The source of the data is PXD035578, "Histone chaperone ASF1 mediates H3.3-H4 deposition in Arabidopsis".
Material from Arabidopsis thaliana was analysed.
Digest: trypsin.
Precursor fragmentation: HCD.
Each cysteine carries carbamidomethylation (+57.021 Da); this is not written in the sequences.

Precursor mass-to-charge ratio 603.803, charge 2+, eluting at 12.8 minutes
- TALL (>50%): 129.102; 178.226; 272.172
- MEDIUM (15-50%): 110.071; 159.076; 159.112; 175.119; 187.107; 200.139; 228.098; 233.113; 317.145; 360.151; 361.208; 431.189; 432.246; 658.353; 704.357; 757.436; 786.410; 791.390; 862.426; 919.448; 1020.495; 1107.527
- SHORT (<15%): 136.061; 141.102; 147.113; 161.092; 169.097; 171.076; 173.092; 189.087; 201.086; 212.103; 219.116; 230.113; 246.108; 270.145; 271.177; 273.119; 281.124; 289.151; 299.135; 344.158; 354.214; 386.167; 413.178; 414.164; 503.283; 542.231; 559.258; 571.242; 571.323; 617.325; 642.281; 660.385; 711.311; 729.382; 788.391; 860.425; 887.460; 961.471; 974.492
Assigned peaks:
159.112	a2
169.097	b2-H2O
187.107	b2
212.103	int. TGA-H2O
228.098	int. STG-H2O
230.113	int. TGA
233.113	y2
246.108	int. STG
270.145	b3-H2O
271.177	int. AAK
273.119	int. SNA
317.145	int. STGA
344.158	int. SNAA
360.151	int. ASSN
361.208	y3
432.246	y4
503.283	y5
617.325	y6
704.357	y7
791.390	y8
862.426	y9
919.448	y10
974.492	b11
1020.495	y11
1107.527	y12
Proposed peptide: VSTGASSNAAKVD [99%]
Elemental formula: C48H83N15O21; Matched intensity: 40%; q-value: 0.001; Termini: one end was not made by the enzyme; Stretches of unproven order: V12-D13